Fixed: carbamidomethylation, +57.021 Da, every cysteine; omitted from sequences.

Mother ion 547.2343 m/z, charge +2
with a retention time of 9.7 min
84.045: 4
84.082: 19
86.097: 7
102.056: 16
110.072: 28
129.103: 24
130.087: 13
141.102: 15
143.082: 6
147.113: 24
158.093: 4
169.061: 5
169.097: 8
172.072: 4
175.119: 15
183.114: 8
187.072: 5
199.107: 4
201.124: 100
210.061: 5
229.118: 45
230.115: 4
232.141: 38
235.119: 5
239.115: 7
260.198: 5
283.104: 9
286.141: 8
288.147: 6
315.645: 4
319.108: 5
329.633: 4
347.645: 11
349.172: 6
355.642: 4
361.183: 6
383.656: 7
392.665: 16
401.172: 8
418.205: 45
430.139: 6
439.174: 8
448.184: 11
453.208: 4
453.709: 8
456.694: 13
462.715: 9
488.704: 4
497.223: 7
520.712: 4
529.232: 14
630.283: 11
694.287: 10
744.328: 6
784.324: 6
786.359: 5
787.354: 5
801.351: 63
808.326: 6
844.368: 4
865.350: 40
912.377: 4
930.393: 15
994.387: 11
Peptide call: VEGNM(ox)EGEGR 99%
PTMs: oxidation on M5
Molecular formula: C41H68N14O19S
Mass error: +3.2 ppm
Intensity explained: 59%
Cleavages seen: 8 of 9
Organism: Caenorhabditis elegans
Order taken from the database: M5-E6
Explained peaks:
mz,ion
84.045,imm. E-H2O
102.056,imm. E
158.093,y1-NH3
169.061,internal EG-H2O
172.072,internal GN
175.119,y1
187.072,internal EG
201.124,a2
229.118,b2
232.141,y2
286.141,b3
315.645,y6-CH4SO++
319.108,internal GNM(ox)
347.645,y6++
361.183,y3
418.205,y4
529.232,y5-H2O
630.283,y6-CH4SO
694.287,y6
744.328,y7-CH4SO
801.351,y8-CH4SO
808.326,y7
865.350,y8
930.393,y9-CH4SO
994.387,y9

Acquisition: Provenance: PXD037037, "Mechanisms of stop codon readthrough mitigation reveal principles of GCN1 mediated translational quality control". Species listed for the study: Caenorhabditis elegans and Homo sapiens. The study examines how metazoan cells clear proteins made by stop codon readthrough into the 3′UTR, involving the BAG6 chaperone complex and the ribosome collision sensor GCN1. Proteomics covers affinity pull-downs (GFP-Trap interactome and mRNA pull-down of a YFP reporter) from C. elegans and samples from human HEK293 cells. Digestion of the proteins employed trypsin. The spectra come from Q Exactive HF, and fragmentation was by HCD.